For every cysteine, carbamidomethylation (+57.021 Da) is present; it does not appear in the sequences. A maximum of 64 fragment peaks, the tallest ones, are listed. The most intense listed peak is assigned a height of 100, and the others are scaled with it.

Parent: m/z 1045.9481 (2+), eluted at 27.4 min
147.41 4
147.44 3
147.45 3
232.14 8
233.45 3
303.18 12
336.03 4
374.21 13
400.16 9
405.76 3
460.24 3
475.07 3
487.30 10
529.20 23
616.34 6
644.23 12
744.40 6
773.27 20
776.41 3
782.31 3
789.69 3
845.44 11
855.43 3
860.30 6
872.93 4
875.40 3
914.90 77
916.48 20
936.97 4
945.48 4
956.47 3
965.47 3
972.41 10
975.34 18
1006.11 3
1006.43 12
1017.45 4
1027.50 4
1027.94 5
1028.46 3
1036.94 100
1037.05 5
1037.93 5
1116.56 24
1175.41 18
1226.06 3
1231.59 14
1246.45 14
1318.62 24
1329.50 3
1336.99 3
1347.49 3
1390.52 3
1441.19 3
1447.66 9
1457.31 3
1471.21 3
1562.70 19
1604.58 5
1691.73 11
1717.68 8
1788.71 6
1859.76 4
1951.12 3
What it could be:
1. FDHEDESDAEATQELAAGR 99%
Molecular formula: C85H127N25O37
Theoretical neutral mass: 2089.8825 Da
Error: -0.4 ppm
Intensity explained: 81%
Observed mass: 2089.882 Da
Order not shown by the fragments: A9-E10, G18-R19
Ion assignments:
147.41 4 none
147.44 3 none
147.45 3 none
232.14 8 y2
233.45 3 none
303.18 12 y3
336.03 4 none
374.21 13 y4
400.16 9 b3
405.76 3 none
460.24 3 none
475.07 3 none
487.30 10 y5
529.20 23 b4
616.34 6 y6
644.23 12 b5
744.40 6 y7
773.27 20 b6
776.41 3 none
782.31 3 none
789.69 3 none
845.44 11 y8
855.43 3 none
860.30 6 b7
872.93 4 none
875.40 3 none
914.90 77 y17^2
916.48 20 y9
936.97 4 none
945.48 4 none
956.47 3 none
965.47 3 none
972.41 10 y18^2
975.34 18 b8
1006.11 3 none
1006.43 12 none
1017.45 4 none
1027.50 4 none
1027.94 5 none
1028.46 3 none
1036.94 100 p-18^2
1037.05 5 none
1037.93 5 none
1116.56 24 y11
1175.41 18 b10
1226.06 3 none
1231.59 14 y12
1246.45 14 b11
1318.62 24 y13
1329.50 3 b12-18
1336.99 3 none
1347.49 3 b12
1390.52 3 none
1441.19 3 none
1447.66 9 y14
1457.31 3 none
1471.21 3 none
1562.70 19 y15
1604.58 5 none
1691.73 11 y16
1717.68 8 b15
1788.71 6 b16
1859.76 4 b17
1951.12 3 none

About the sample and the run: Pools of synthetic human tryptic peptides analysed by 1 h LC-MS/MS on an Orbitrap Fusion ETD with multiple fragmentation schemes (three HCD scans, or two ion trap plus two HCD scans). Conditions of this sample: run type: standard. Which fragmentation method? HCD. The peptides are synthetic standards.